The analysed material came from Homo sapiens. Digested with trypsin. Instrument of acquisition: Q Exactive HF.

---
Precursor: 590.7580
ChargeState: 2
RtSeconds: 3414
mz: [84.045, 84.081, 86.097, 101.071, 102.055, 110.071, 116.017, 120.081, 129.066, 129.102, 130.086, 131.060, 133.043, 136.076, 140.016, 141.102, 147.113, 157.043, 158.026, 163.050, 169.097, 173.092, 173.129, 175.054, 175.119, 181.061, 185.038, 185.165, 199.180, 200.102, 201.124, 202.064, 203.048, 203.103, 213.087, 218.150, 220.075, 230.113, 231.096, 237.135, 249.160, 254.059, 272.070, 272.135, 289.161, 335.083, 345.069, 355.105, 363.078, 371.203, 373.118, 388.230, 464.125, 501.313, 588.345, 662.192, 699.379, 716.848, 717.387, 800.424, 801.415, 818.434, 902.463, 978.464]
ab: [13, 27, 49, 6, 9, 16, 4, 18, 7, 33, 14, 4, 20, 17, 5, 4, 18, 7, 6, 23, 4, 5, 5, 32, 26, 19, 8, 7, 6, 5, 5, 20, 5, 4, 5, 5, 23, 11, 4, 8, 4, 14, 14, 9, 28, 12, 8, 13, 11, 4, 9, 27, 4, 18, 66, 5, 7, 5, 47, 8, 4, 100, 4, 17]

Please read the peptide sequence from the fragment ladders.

The uncharged mass of the precursor at m/z 590.7580 (2+) is 1179.501 Da.

y ladder, read from the C-terminal end, beginning with water plus a proton (19.018):
y1 175.119: +156.101 = R
y2 289.161: +114.042 = N
y3 388.230: +99.069 = V
y4 501.313: +113.083 = L/I
y5 588.345: +87.032 = S
y6 717.387: +129.042 = E
y7 818.434: +101.047 = T
y8 978.464: +160.030 = C(+57.02)
The last y ion falls 202.04 short of MH+, which corresponds to a gap, perhaps D + S

b ladder from the N-terminus, baseline proton = 1.007:
b 203.048: +202.041 = a gap, perhaps D + S
b 363.078: +160.030 = C(+57.02)
b 464.125: +101.047 = T

Partial sequence: <gap 202.041>C[Carbamidomethyl]TESLVNR. Any L could be I.

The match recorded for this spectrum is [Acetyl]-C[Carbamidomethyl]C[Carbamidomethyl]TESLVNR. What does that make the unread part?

Gap 202.041 -> [Acetyl]-C[Carbamidomethyl] (202.041)
Peptide mass: 1179.501 Da (calculated).

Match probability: 90%
Fragment assignments: 175.119 = y1, 289.161 = y2, 388.230 = y3, 501.313 = y4, 588.345 = y5, 717.387 = y6, 818.434 = y7, 978.464 = y8, 203.048 = b1, 363.078 = b2, 464.125 = b3, 272.135 = y2-NH3, 371.203 = y3-NH3, 699.379 = y6-H2O, 800.424 = y7-H2O, 801.415 = y7-NH3, 345.069 = b2-H2O, 662.192 = b5-H2O, 175.054 = a1, 335.083 = a2, 173.129 = int(SL-CO), 201.124 = int(SL), 203.103 = int(TE-CO), 213.087 = int(TE-H2O), 231.096 = int(TE), 84.045 = imm. E-H2O, 86.097 = imm. L/I, 102.055 = imm. E, 133.043 = imm. C(cam)